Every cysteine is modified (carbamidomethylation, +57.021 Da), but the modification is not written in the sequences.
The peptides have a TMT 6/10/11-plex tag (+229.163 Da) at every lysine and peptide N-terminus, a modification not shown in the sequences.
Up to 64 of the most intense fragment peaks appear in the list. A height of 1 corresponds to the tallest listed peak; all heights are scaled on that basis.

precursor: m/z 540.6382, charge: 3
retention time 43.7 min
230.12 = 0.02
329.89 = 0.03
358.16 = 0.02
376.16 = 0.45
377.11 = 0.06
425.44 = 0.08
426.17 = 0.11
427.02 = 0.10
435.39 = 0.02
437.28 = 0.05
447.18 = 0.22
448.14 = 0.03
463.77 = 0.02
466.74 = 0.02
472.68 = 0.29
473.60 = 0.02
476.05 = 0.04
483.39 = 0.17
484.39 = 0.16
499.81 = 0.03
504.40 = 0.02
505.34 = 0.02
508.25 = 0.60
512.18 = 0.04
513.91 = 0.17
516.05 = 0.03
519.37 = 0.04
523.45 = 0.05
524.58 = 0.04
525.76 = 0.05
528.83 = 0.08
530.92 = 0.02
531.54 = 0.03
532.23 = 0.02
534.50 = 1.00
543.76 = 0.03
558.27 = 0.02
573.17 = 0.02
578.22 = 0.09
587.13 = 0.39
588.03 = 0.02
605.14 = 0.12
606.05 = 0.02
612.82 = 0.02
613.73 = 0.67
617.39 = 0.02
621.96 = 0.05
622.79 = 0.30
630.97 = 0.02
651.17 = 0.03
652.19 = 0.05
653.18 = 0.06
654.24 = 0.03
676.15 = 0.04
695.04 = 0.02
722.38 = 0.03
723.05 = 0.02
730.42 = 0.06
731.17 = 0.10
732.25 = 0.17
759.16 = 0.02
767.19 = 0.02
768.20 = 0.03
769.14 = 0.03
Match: SDIDVNAAASAK [0.99]
Elemental formula: C63[13C]8H120N16[15N]2O24
Calculated mass: 1618.8932 Da
Precursor mass error: -0.3 ppm
Intensity explained: 50%
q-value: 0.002
Species: Mus musculus
Residues the ladder does not order: S1-N6
Matched peaks: 376.16 is y1, 447.18 is y2, 605.14 is y4, 437.28 is b6++, 472.68 is b7++, 508.25 is b8++, 543.76 is b9++, 587.13 is b10++, 622.79 is b11++, 578.22 is b10-H2O++, 613.73 is b11-H2O++, 377.11 is y1 M+1, 448.14 is y2 M+1, 606.05 is y4 M+1

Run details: Sample origin: Mus musculus. Proteolytic enzyme: trypsin. The experiment used CID for fragmentation. Low-resolution MS/MS; allow 0.5 m/z on fragment masses.